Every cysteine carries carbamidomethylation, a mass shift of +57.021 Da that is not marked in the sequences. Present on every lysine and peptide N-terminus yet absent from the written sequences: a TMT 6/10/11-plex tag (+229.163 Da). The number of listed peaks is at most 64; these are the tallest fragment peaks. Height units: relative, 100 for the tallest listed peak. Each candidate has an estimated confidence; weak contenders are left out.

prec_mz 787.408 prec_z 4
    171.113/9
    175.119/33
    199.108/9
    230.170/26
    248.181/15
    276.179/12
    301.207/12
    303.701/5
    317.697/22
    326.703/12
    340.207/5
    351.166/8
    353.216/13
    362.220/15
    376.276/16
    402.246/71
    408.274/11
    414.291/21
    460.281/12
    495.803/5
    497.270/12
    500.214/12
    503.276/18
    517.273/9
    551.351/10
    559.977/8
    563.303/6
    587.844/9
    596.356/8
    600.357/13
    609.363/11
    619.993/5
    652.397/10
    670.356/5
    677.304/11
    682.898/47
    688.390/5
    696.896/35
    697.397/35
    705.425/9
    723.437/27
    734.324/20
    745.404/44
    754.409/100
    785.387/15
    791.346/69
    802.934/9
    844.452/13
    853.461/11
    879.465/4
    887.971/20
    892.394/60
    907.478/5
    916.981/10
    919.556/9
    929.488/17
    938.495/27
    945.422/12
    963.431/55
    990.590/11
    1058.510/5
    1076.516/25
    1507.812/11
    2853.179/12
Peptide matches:
1. AIHTAPVATM[Oxidation]AFDPTSTLLATGGCDGAVR, probability 80%
2. AIHTAPVATMAFDP[Oxidation]TSTLLATGGCDGAVR, probability 10%
The fragments leave the site open.
Species: Homo sapiens
Fragment assignments for the first candidate:
171.113 VA internal
175.119 y1
199.108 PT internal
230.170 tag ion
276.179 b3^2
301.207 b1
317.697 b4-18^2
326.703 b4^2
353.216 b5-18^2
362.220 b5^2
402.246 y4
414.291 b2
460.281 b7^2
495.803 b8^2
517.273 y5
551.351 b3
652.397 b4
677.304 y6
705.425 b5-18
723.437 b5
734.324 y7
791.346 y8
892.394 y9
919.556 b7
945.422 y10-18
963.431 y10
990.590 b8
1058.510 y11-18
1076.516 y11
1507.812 b13-64

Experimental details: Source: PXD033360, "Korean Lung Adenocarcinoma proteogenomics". Origin (species): Homo sapiens. Conditions of this sample: material: lung tissue; clinical group: never-smoker lung adenocarcinoma without EGFR or ALK alteration; extract: tryptic peptides, high-pH reversed-phase fraction, global proteome; fraction: 7. enzyme=trypsin. Recorded with HCD fragmentation (instrument: Q Exactive).